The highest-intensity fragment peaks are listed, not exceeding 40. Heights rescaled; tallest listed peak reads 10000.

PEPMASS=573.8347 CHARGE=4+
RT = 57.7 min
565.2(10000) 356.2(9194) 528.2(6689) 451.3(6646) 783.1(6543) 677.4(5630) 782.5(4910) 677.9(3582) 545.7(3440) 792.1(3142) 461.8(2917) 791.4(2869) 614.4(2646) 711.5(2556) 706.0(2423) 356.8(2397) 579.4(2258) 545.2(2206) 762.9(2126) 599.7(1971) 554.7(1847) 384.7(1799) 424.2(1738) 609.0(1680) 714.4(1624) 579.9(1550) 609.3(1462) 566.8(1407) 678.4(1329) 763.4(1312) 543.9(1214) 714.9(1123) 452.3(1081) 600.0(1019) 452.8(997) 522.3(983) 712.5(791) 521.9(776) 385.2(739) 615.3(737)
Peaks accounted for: 356.2 [y3 2+], 451.3 [y1], 677.4 [b7 2+], 791.4 [b10 2+], 614.4 [y2], 711.5 [y3], 706.0 [b8 2+], 579.4 [b5 2+], 762.9 [b9 2+], 543.9 [b4 2+], 452.3 [y1 isotope], 712.5 [y3 isotope], 385.2 [y4 2+], 615.3 [y2 isotope]
Peptide: (+304.21)-K(+304.21)YGEAPVGNGPYK(+304.21) (99%)
Mass error: +0.1 ppm | Share of listed intensity explained: 37% | Backbone bonds with an ion: 8 of 12 | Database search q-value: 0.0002 | Protein match: Dipeptide-binding ABC transporter, periplasmic substrate-binding component (KY5_5211, A0A291QEU3) | Location: 206-218 | Species: Streptomyces formicae | Precursor neutral mass: 2291.310 Da | Stretches of unproven order: K1-E4, P6-V7

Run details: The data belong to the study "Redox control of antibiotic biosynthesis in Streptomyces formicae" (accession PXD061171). This sample is of Streptomyces formicae origin. Sample conditions: material: whole-cell biomass; medium: SFM agar; time: 5 days growth. Cleavage enzyme: trypsin. The peptide ions were fragmented by CID; the mass spectrometer was Orbitrap Eclipse. Fragments were measured at unit resolution, so match them within 0.5 m/z.